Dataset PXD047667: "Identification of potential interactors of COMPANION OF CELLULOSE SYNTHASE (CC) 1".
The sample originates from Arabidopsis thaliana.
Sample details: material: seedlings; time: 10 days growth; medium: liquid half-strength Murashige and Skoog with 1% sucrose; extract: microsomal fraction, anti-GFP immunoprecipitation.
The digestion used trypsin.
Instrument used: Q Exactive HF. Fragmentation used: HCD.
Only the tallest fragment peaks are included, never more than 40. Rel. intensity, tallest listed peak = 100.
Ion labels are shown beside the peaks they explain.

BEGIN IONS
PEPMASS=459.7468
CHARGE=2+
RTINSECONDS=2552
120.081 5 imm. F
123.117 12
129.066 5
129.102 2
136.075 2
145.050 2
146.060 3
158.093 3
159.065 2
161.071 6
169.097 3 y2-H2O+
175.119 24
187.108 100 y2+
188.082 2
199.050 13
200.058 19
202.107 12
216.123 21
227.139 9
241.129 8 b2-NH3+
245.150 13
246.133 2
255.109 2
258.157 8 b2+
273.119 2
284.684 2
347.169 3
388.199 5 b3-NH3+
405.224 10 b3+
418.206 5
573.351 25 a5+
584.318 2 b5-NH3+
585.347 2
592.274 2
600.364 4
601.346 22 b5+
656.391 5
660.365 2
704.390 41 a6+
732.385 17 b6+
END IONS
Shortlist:
1. TRFPVMPA: good
Mods: none
Calculated mass: 917.4793 Da
Error: -0.3 ppm
Backbone bonds with an ion: 4 of 7
Observed mass: 917.479 Da